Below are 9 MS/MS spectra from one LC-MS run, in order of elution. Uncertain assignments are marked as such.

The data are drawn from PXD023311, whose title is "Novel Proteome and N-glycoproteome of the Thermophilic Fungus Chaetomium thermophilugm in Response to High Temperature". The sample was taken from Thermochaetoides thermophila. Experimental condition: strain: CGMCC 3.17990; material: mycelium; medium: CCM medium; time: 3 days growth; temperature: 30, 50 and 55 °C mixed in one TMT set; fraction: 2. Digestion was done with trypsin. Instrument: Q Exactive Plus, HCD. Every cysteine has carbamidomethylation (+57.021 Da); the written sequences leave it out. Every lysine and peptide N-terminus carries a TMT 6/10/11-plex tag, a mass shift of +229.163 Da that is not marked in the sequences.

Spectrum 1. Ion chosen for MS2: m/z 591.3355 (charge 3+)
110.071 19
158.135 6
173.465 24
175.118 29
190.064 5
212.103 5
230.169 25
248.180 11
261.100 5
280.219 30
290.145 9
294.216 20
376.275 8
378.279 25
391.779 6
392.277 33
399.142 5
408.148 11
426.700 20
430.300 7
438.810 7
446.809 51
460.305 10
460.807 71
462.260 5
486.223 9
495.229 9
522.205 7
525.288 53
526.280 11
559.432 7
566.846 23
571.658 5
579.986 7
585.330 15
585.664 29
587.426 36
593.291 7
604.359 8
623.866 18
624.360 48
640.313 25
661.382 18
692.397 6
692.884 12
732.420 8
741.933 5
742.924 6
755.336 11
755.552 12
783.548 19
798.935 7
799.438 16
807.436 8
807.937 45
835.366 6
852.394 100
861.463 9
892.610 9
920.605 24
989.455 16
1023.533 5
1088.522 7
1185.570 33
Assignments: y7+ at 852.39 | b4++ at 460.81 | y4+ at 525.29 | b7++ at 624.36 | b1+ at 587.43 | b3++ at 392.28 | y10+ at 1185.57 | y1+ at 175.12 | precursor-NH3+++ at 585.66 | y5+ at 640.31 | cleaved tag at 230.17 | b4+ at 920.61 | b6++ at 566.85 | b1++ at 294.22 | y7++ at 426.70 | imm H at 110.07 | b3+ at 783.55 | b10++ at 799.44 | y8+ at 989.46 | precursor-H2O+++ at 585.33 | b8++ at 692.88 | a3+ at 755.55 | y6+ at 755.34 | a4+ at 892.61 | y8-H2O++ at 486.22 | y8++ at 495.23 | a1+ at 559.43 | y10++ at 593.29 | y9+ at 1088.52 | y7-NH3+ at 835.37
Leading candidate: KPVHPN[Deamidated]DHVNR
Estimated probability: 95%
Formula: C72[13C]8H128N22[15N]2O21 | Share of listed intensity explained: 65% | Species: Chaetomium thermophilum

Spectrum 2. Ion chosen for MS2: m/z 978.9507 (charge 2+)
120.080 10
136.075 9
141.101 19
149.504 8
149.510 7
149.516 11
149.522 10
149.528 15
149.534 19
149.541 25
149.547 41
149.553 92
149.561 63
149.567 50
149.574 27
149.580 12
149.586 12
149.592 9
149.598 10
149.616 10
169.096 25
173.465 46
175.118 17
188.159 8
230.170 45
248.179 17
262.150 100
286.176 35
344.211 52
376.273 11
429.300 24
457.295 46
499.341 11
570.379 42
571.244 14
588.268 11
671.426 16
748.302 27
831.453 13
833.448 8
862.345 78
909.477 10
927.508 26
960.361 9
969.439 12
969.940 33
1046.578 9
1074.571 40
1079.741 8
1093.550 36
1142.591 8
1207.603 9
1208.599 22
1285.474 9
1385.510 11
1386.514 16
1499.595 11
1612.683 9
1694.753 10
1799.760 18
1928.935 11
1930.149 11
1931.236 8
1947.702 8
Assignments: y2+ at 262.15 | y7+ at 862.35 | b1+ at 344.21 | b2+ at 457.30 | cleaved tag at 230.17 | b3+ at 570.38 | b7+ at 1093.55 | precursor-NH3++ isotope at 969.94 | y6+ at 748.30 | a2+ at 429.30 | b8+ isotope at 1208.60 | y1+ at 175.12 | y11+ isotope at 1386.51 | b4+ at 671.43 | y5-NH3+ at 571.24 | b5+ at 831.45 | precursor-NH3++ at 969.44 | y11+ at 1385.51 | y5+ at 588.27 | imm F at 120.08 | b8+ at 1207.60
Leading candidate: NILTCFN[Deamidated]NCPNDSR as its M+2 isotope
Estimated probability: 90%
Formula: C77[13C]4H128N23[15N]O28S2 | Share of listed intensity explained: 44% | Species: Chaetomium thermophilum

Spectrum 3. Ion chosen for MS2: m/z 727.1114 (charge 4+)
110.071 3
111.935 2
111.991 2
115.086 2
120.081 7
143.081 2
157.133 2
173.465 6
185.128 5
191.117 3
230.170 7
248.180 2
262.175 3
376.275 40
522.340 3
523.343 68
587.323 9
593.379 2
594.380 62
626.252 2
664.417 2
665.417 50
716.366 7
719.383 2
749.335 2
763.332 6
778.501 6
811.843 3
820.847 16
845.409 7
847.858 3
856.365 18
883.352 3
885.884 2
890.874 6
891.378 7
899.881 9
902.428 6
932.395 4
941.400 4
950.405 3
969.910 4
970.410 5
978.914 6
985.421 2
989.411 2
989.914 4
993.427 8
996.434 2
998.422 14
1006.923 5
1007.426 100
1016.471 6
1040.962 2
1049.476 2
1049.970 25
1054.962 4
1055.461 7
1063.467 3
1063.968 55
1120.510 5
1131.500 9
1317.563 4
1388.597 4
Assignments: b18++ at 1007.43 | y2+ at 523.34 | y3+ at 594.38 | b19++ at 1063.97 | y4+ at 665.42 | y1+ at 376.28 | b14++ at 856.37 | b13++ at 820.85 | b18-H2O++ at 998.42 | b8+ at 1131.50 | b3+ at 587.32 | b15++ at 899.88 | b5+ at 845.41 | b15-H2O++ isotope at 891.38 | cleaved tag at 230.17 | b4+ at 716.37 | imm F at 120.08 | b19-NH3++ at 1055.46 | b17++ at 978.91 | b7+ at 1016.47 | y5+ at 778.50 | b15-H2O++ at 890.87 | b12++ at 763.33 | b6+ at 902.43 | b17-NH3++ at 970.41 | int LA at 185.13 | b20++ at 1120.51 | b16-H2O++ at 941.40 | b11+ at 1388.60 | b19-H2O++ at 1054.96 | b10+ at 1317.56 | b17-H2O++ at 969.91 | y2++ at 262.18 | b16++ at 950.41 | imm H at 110.07 | b13-H2O++ at 811.84 | b14-NH3++ at 847.86 | int AA-CO at 115.09 | int LA-CO at 157.13 | int AA at 143.08
Leading candidate: ELDEEGNN[Deamidated]GEAHDASTGGLLAAFK as its M+1 isotope
Estimated probability: 90%
Formula: C118[13C]8H196N30[15N]2O46 | Share of listed intensity explained: 87% | Species: Chaetomium thermophilum

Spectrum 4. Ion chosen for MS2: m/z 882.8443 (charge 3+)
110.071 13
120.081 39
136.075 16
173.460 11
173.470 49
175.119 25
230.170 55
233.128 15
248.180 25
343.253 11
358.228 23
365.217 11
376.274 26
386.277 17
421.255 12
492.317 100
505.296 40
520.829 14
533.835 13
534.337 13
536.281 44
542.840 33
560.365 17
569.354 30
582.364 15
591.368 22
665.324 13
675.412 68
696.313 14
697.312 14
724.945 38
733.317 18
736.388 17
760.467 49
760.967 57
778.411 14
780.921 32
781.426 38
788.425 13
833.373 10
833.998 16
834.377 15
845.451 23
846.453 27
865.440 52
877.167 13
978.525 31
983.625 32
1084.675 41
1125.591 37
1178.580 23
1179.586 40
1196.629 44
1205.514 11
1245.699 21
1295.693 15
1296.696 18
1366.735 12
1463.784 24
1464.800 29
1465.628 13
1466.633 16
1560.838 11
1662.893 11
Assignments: b5++ at 492.32 | b9++ at 675.41 | b11++ isotope at 760.97 | cleaved tag at 230.17 | y7+ at 865.44 | b11++ at 760.47 | y10+ at 1196.63 | y4+ at 536.28 | b6+ at 1084.68 | imm F at 120.08 | y14++ isotope at 781.43 | b10++ at 724.95 | y9+ at 1125.59 | b6++ at 542.84 | y14++ at 780.92 | b5+ at 983.63 | y8+ at 978.53 | y13+ isotope at 1464.80 | y1+ at 175.12 | y13+ at 1463.78 | b7++ at 591.37 | y11+ isotope at 1296.70 | b3++ at 386.28 | imm Y at 136.08 | b12++ at 834.00 | y11+ at 1295.69 | b7-H2O++ at 582.36 | y6+ at 778.41 | b6-H2O++ isotope at 534.34 | b6-H2O++ at 533.84 | y5+ at 665.32 | y12+ at 1366.74 | b1+ at 343.25 | int PPAV at 365.22 | y14+ at 1560.84
Leading candidate: IKAPDTPPAVAFISIEPYTR as its M+2 isotope
Estimated probability: 99%
Formula: C118[13C]8H200N26[15N]2O33 | Share of listed intensity explained: 65% | Species: Chaetomium thermophilum

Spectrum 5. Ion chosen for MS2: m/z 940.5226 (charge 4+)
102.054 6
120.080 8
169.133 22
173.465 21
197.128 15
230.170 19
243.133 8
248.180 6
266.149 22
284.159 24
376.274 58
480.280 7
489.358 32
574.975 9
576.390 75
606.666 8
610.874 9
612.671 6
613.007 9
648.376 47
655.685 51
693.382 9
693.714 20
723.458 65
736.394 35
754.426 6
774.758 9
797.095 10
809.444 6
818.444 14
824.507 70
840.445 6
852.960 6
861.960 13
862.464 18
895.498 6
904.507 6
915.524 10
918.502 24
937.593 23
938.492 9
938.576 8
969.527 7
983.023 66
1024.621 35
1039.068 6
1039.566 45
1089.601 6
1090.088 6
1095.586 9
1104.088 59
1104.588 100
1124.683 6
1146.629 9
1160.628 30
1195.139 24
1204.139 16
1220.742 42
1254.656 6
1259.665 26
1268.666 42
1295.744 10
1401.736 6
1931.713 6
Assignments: b15++ isotope at 1104.59 | y3+ at 576.39 | y5+ at 824.51 | b13++ at 983.02 | y4+ at 723.46 | b15++ at 1104.09 | y1+ at 376.27 | b13+++ at 655.69 | b7++ at 648.38 | b14++ at 1039.57 | b18++ at 1268.67 | y9+ at 1220.74 | y7+ at 1024.62 | b15+++ at 736.39 | y2+ at 489.36 | b16++ at 1160.63 | b18-H2O++ at 1259.67 | b12++ at 918.50 | b17-H2O++ at 1195.14 | int PVS at 284.16 | y6+ at 937.59 | int PVS-H2O at 266.15 | int PV-CO at 169.13 | b14+++ isotope at 693.71 | cleaved tag at 230.17 | b11++ isotope at 862.46 | b17++ at 1204.14 | int PV at 197.13 | b10++ at 818.44 | b11++ at 861.96 | b7+ at 1295.74 | b11+++ at 574.98 | b12+++ isotope at 613.01 | b6+ at 938.49 | y9++ at 610.87 | b14+++ at 693.38 | imm F at 120.08 | int IE at 243.13 | b12+++ at 612.67 | imm E at 102.05 | b5+ at 809.44 | b21-NH3++ at 1401.74 | b11-H2O++ at 852.96
Leading candidate: QHTNVEKPNESIEIELSEPVSLTFSLK as its M+3 isotope
Estimated probability: 98%
Formula: C159[13C]12H278N37[15N]3O53 | Share of listed intensity explained: 88% | Species: Chaetomium thermophilum

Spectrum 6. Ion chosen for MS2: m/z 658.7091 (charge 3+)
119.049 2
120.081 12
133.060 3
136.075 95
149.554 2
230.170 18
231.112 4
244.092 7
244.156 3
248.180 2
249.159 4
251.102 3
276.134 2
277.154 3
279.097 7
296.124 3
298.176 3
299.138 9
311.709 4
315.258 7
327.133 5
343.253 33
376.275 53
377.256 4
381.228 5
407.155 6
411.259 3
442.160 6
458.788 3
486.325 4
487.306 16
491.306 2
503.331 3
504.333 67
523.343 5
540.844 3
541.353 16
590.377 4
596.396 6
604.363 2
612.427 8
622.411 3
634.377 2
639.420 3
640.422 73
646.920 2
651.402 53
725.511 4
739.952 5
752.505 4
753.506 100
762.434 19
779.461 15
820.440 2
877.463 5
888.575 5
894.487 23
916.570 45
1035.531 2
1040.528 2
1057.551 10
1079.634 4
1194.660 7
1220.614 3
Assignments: b5+ at 753.51 | imm Y at 136.08 | b4+ at 640.42 | y2+ at 504.33 | y1+ at 376.28 | y3+ at 651.40 | b6+ at 916.57 | b1+ at 343.25 | y5+ at 894.49 | y4-NH3+ at 762.43 | cleaved tag at 230.17 | y2-NH3+ at 487.31 | b3+ at 541.35 | y4+ at 779.46 | imm F at 120.08 | y6+ at 1057.55 | int YY-CO at 299.14 | a4+ at 612.43 | a1+ at 315.26 | int DQ at 244.09 | int YD at 279.10 | b8+ at 1194.66 | int YYD at 442.16 | int YDQ at 407.16 | a6+ at 888.58 | y5-NH3+ at 877.46 | b3-H2O+ at 523.34 | int YY at 327.13 | a5+ at 725.51 | y2-H2O+ at 486.33 | b7+ at 1079.63 | int LY-CO at 249.16 | b4-H2O+ at 622.41 | int YD-CO at 251.10 | int PTV at 298.18 | y2-NH3++ at 244.16 | y7+ at 1220.61 | int LY at 277.15 | int PTVL at 411.26 | y6-NH3+ at 1040.53 | int QF at 276.13 | y3-NH3+ at 634.38
Leading candidate: IPTVLYYDQFQK as its M+1 isotope
Estimated probability: 99%
Formula: C89[13C]8H147N17[15N]2O24 | Share of listed intensity explained: 92% | Species: Chaetomium thermophilum

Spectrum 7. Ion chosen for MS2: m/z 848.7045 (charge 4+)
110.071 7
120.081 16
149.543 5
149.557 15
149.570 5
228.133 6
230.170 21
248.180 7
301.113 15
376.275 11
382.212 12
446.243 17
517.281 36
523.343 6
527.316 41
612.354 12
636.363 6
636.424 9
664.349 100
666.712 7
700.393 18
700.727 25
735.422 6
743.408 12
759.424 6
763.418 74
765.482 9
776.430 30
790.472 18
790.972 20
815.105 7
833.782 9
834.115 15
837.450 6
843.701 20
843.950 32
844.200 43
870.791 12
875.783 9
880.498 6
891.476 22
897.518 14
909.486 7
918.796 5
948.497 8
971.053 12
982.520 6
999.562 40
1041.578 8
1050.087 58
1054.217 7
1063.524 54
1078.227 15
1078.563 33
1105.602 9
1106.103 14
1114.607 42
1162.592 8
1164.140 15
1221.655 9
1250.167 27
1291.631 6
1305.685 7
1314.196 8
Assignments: b4+ at 664.35 | b5+ at 763.42 | y13++ at 1050.09 | b8+ at 1063.52 | precursor-NH3++++ isotope at 844.20 | y14++ at 1114.61 | y8+++ at 527.32 | y12++ at 999.56 | b3+ at 517.28 | precursor-NH3++++ at 843.95 | y15+++ at 776.43 | y17++ at 1250.17 | y13+++ isotope at 700.73 | b6+ at 891.48 | cleaved tag at 230.17 | precursor-H2O++++ at 843.70 | y8++ isotope at 790.97 | y8++ at 790.47 | y13+++ at 700.39 | b2+ at 446.24 | imm F at 120.08 | y17+++ isotope at 834.12 | y15++ at 1164.14 | int QGD at 301.11 | y10++ at 897.52 | y14-NH3++ at 1106.10 | y14+++ at 743.41 | y11++ at 971.05 | y1+ at 376.28 | y16++ at 1221.66 | b19+++ at 875.78 | y17+++ at 833.78 | y14-H2O++ at 1105.60 | y3+ at 636.42 | y18++ at 1314.20 | b9+ at 1162.59 | b7+ at 948.50 | y13-NH3++ at 1041.58 | y18-NH3++ at 1305.69 | y19+++ at 909.49 | y12+++ at 666.71 | y5+ at 880.50 | int VQ at 228.13 | a5+ at 735.42 | b10+ at 1291.63 | y2+ at 523.34 | b20+++ at 918.80
Leading candidate: SEAFVQGDVETGFVDKWRDELFK as its M+2 isotope
Estimated probability: 99%
Formula: C147[13C]12H240N33[15N]3O45 | Share of listed intensity explained: 85% | Species: Chaetomium thermophilum

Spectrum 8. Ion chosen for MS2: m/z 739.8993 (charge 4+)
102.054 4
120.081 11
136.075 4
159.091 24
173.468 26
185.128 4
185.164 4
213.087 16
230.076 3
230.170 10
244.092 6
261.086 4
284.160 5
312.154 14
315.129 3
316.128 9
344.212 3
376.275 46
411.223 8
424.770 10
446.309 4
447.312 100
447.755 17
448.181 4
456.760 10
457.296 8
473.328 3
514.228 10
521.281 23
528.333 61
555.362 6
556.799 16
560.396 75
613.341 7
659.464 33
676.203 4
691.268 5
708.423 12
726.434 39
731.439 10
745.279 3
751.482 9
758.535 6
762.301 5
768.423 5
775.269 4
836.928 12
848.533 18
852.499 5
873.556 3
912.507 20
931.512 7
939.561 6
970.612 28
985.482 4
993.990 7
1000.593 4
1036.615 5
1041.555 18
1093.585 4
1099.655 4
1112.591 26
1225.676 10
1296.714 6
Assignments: y2+ at 447.31 | y3+ at 560.40 | b3+ at 528.33 | y1+ at 376.28 | b5+ at 726.43 | y4+ at 659.46 | y7+ at 970.61 | b8+ at 1112.59 | imm W at 159.09 | b6+ at 912.51 | b7+ at 1041.56 | int PD at 213.09 | int PDV at 312.15 | b5-H2O+ at 708.42 | imm F at 120.08 | int PTWE at 514.23 | cleaved tag at 230.17 | b9+ at 1225.68 | int WE at 316.13 | b2+ at 457.30 | int PDVV at 411.22 | b10+ at 1296.71 | y5+ at 758.54 | int NE at 244.09 | imm E at 102.05 | int ANN[Deamidated]F at 448.18 | int LA at 185.13 | y8+ at 1099.66 | int ANE at 315.13 | b1+ at 344.21 | int NN[Deamidated] at 230.08 | y6+ at 873.56
Leading candidate: NLAPTWEALANN[Deamidated]FANEPDVVIAK
Estimated probability: 45%
Other contenders: NLAPTWEALAN[Deamidated]NFANEPDVVIAK (40%); NLAPTWEALANNFAN[Deamidated]EPDVVIAK (5%)
Species: Chaetomium thermophilum

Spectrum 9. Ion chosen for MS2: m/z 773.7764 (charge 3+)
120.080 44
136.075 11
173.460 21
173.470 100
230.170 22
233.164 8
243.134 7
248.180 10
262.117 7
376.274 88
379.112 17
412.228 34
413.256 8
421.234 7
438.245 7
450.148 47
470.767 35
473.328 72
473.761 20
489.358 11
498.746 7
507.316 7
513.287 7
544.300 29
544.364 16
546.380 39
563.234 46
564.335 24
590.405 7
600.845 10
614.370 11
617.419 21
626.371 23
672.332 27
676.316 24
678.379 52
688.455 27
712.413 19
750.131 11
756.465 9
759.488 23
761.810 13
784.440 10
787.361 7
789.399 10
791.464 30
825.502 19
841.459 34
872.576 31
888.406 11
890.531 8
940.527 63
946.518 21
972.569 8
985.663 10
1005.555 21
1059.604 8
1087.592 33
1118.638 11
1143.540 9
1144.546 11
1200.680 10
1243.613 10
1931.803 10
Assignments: y1+ at 376.27 | b8+ at 940.53 | y4+ at 678.38 | imm F at 120.08 | b7+ at 841.46 | b9+ at 1087.59 | y5+ at 791.46 | y3+ at 564.34 | b4+ at 626.37 | cleaved tag at 230.17 | y7+ at 1005.56 | y8+ at 1118.64 | b10+ at 1200.68 | b6+ at 784.44 | a9+ at 1059.60 | y6+ at 890.53 | y2+ at 507.32 | b3+ at 513.29
Leading candidate: DPAIGTGVFLLDVLNGMK as its M+1 isotope
Estimated probability: 99%
Formula: C100[13C]8H178N22[15N]2O29S | Share of listed intensity explained: 35% | Species: Chaetomium thermophilum